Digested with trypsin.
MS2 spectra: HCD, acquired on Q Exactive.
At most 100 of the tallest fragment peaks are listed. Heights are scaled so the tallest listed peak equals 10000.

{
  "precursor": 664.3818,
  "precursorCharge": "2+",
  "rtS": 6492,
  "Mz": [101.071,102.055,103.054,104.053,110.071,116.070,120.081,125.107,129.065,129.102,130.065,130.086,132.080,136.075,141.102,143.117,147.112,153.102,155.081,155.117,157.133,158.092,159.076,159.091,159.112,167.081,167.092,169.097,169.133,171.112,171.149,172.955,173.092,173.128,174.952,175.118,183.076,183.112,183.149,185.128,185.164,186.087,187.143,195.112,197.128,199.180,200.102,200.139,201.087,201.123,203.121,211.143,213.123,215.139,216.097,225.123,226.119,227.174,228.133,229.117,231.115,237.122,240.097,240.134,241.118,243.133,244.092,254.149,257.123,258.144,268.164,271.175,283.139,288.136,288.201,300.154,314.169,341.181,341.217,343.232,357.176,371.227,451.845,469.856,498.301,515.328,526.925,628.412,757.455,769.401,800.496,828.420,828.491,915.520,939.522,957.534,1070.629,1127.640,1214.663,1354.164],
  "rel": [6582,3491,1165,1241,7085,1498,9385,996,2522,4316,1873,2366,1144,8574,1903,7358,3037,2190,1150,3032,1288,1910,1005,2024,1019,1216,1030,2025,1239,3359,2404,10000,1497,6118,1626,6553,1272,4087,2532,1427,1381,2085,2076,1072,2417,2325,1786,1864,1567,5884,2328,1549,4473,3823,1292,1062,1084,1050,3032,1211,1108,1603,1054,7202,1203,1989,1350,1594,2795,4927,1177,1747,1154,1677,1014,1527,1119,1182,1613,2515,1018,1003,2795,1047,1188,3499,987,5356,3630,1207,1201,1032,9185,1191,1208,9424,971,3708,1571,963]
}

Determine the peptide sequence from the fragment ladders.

Neutral mass 1326.749 Da (precursor m/z 664.3818, 2+).

The y series goes from the C-terminus, and its starting value is water plus a proton (19.018):
y1 175.118: +156.100 = R
y2 288.201: +113.083 = L/I
y4 515.328: +227.127 = a gap (could be A + R, or L/I + N, or Q + V, in either order)
y5 628.412: +113.084 = L/I
y6 757.455: +129.043 = E
y7 828.491: +71.036 = A
y8 957.534: +129.043 = E
y10 1127.640: +170.106 = a gap (could be A + V, or G + L/I, in either order)
y11 1214.663: +87.023 = S
MH+ exceeds the last y ion by 113.09, corresponding to L/I

b-ion ladder, read starting at the N-terminus, from a single proton (1.007):
b2 201.123: +200.116 = a gap (could be L/I + S, or T + V, in either order)
b3 258.144: +57.021 = G
b4 371.227: +113.083 = L/I

The steps fix LSGLEAEL<gap 227.127>LR, where a mass stands for residues that they leave open. Mass does not tell L from I, so L stands for either.

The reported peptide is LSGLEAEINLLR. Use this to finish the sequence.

227.127: NL, 227.127 by calculation
Calculated mass 1326.751 Da; observed 1326.749 Da.

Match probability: 0.99
Annotation: 957.53 = y8, 828.49 = y7, 240.13 = b3-H2O, 175.12 = y1, 173.13 = a2, 201.12 = b2, 628.41 = y5, 258.14 = b3, 183.11 = b2-H2O, 1127.64 = y10, 757.46 = y6, 515.33 = y4, 102.06 = Imm-E, 343.23 = a4, 158.09 = y1-NH3, 271.18 = y2-NH3, 341.22 = internal-INL, 1214.66 = y11, 300.15 = internal-GLE, 939.52 = y8-H2O, 498.30 = y4-NH3, 314.17 = internal-LEA, 357.18 = internal-EIN, 288.20 = y2, 371.23 = b4